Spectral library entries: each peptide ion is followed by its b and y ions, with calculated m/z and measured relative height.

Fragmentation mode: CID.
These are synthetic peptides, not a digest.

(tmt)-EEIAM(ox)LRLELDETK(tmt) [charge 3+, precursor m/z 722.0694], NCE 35
477.323   29 <y2>, 606.366   71 <y3>, 665.866   14 <b9++>, 672.377   29 <b4>, 779.921   100 <b11++>
834.477   14 <y5>, 844.442   14 <b12++>

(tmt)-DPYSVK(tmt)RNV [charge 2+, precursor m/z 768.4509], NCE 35
345.197   7 <b1>, 547.830   5 <y7++>, 596.356   100 <y8++>, 652.890   2 <b7++>, 709.911   4 <b8++>
745.488   2 <y4>, 1191.705   9 <y8>

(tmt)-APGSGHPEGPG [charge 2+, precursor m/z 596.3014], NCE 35
173.092   2 <y2>, 230.114   14 <y3>, 301.207   7 <b1>, 359.156   1 <y4>, 368.701   22 <b6++>
369.164   1 <y8++>, 398.260   3 <b2>, 417.227   5 <b7++>, 446.201   2 <y10++>, 455.282   3 <b3>
456.209   67 <y5>, 481.748   54 <b8++>, 510.259   73 <b9++>, 542.314   12 <b4>, 558.785   41 <b10++>
599.335   5 <b5>, 736.394   100 <b6>, 737.321   34 <y8>, 794.343   1 <y9>, 833.447   2 <b7>
891.396   8 <y10>, 962.489   3 <b8>, 1019.511   7 <b9>

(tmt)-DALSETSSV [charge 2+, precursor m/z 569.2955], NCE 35
205.118   37 <y2>, 292.150   16 <y3>, 393.198   42 <y4>, 416.234   5 <b2>, 522.241   26 <y5>
529.318   47 <b3>, 609.273   21 <y6>, 616.350   11 <b4>, 745.393   47 <b5>, 846.441   58 <b6>
933.473   100 <b7>, 1020.505   5 <b8>

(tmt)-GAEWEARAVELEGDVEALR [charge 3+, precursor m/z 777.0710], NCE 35
287.192   1 <b1>, 358.229   3 <b2>, 359.240   10 <y3>, 487.271   16 <b3>, 488.283   5 <y4>
501.267   3 <y9++>, 515.269   8 <b7++>, 550.788   3 <b8++>, 587.351   41 <y5>, 600.322   8 <b9++>
615.322   2 <y11++>, 650.841   3 <y12++>, 664.843   18 <b10++>, 673.351   19 <b4>, 702.378   5 <y6>
721.385   12 <b11++>, 728.891   8 <y13++>, 759.400   23 <y7>, 764.410   73 <y14++>, 785.907   7 <b12++>
802.393   40 <b5>, 814.418   5 <b13++>, 828.931   3 <y15++>, 871.931   100 <b14++>, 873.430   19 <b6>
888.442   7 <y8>, 921.971   23 <y16++>, 985.987   28 <b16++>, 986.492   29 <y17++>, 1001.526   19 <y9>
1022.011   28 <y18++>, 1029.531   2 <b7>, 1078.047   13 <b18++>, 1100.569   2 <b8>, 1130.569   6 <y10>
1199.637   1 <b9>, 1229.637   3 <y11>, 1300.674   5 <y12>, 1328.680   1 <b10>

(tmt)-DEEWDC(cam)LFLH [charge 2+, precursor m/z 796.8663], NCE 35
269.161   13 <y2>, 345.197   6 <b1>, 416.229   10 <y3>, 474.240   7 <b2>, 529.313   3 <y4>
603.282   30 <b3>, 689.344   34 <y5>, 789.362   5 <b4>, 804.371   2 <y6>, 904.389   78 <b5>
990.450   7 <y7>, 1064.419   34 <b6>, 1119.493   3 <y8>, 1177.503   64 <b7>, 1248.535   3 <y9>
1324.572   81 <b8>, 1437.656   100 <b9>

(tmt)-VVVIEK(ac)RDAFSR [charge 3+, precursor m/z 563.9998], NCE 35
175.119   3 <y1>, 262.151   2 <y2>, 329.239   7 <b1>, 376.196   2 <y6++>, 409.219   3 <y3>
428.307   8 <b2>, 461.249   100 <y7++>, 480.257   32 <y4>, 525.770   1 <y8++>, 527.375   19 <b3>
548.358   11 <b7++>, 582.312   1 <y9++>, 595.283   10 <y5>, 605.871   53 <b8++>, 631.846   1 <y10++>
640.460   15 <b4>, 641.390   15 <b9++>, 681.380   19 <y11++>, 714.924   15 <b10++>, 758.440   19 <b11++>
769.502   55 <b5>, 939.608   1 <b6>

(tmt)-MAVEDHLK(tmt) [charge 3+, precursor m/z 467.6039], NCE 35
313.713   29 <y3++>, 361.211   2 <b1>, 371.226   47 <y4++>, 376.276   100 <y1>, 432.248   4 <b2>
435.748   3 <y5++>, 456.726   85 <b6++>, 489.360   81 <y2>, 513.268   26 <b7++>, 520.801   2 <y7++>
531.316   8 <b3>, 626.419   3 <y3>, 660.359   35 <b4>, 741.446   2 <y4>, 775.386   48 <b5>
912.445   2 <b6>

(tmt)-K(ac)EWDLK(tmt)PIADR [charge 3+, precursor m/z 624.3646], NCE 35
400.276   5 <b1>, 464.793   3 <y6++>, 521.335   100 <y7++>, 529.318   8 <b2>, 571.320   10 <y5>
578.848   2 <y8++>, 650.887   33 <b6++>, 671.888   11 <y9++>, 699.413   2 <b7++>, 715.398   2 <b3>
736.409   6 <y10++>, 755.955   4 <b8++>, 791.474   4 <b9++>, 830.425   40 <b4>, 848.987   75 <b10++>
943.509   2 <b5>

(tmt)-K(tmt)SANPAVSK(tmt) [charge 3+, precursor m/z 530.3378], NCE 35
294.218   2 <b1++>, 317.210   1 <y4++>, 337.734   9 <b2++>, 365.737   8 <y5++>, 373.252   19 <b3++>
376.276   25 <y1>, 422.758   3 <y6++>, 430.274   69 <b4++>, 458.277   5 <y7++>, 463.308   49 <y2>
478.800   19 <b5++>, 501.793   10 <y8++>, 514.319   100 <b6++>, 562.376   43 <y3>, 563.853   37 <b7++>
587.428   5 <b1>, 607.369   11 <b8++>, 633.413   14 <y4>, 674.460   2 <b2>, 730.466   36 <y5>
745.497   6 <b3>, 844.509   7 <y6>, 859.540   15 <b4>, 915.546   1 <y7>, 1002.578   1 <y8>
1027.630   1 <b6>, 1126.698   2 <b7>